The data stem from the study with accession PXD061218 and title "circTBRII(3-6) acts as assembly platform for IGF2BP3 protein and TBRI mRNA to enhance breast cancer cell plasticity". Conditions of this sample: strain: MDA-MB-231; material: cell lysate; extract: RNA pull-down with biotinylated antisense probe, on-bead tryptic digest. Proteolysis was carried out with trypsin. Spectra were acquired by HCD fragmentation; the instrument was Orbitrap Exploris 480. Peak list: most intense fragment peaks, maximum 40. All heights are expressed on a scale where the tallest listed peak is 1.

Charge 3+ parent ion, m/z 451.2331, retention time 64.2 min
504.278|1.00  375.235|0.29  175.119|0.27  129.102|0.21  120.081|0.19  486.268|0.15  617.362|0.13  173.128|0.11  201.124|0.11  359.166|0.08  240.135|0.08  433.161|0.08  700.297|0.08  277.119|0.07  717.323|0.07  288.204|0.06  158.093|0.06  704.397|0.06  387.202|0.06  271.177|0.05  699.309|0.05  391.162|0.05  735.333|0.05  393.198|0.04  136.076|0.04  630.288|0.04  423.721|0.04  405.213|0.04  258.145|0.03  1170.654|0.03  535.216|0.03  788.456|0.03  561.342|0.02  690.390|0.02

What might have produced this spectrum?
EKFENSIESLR - very strong, 99%

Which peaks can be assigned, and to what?
y1 +R = 175.12 | y2 +L = 288.20 | y3 +S = 375.24 | y4 +E = 504.28 | y5 +I = 617.36 | y6 +S = 704.40 | b2 +EK = 258.15 | b3 +F = 405.21 | b6 +ENS = 735.33 | y1-NH3 = 158.09 | y2-NH3 = 271.18 | y4-H2O = 486.27 | b2-H2O = 240.14 | b3-H2O = 387.20 | b5-H2O = 630.29 | b6-H2O = 717.32 | b6-H2O^2 = 359.17 | int SI-CO = 173.13 | int SI = 201.12 | int FE = 277.12 | int FEN = 391.16 | Imm-F = 120.08

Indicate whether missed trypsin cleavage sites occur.
After K2; 1 in total.

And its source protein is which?
Serine beta-lactamase-like protein LACTB, mitochondrial (LACTB, P83111), residues 296 to 306.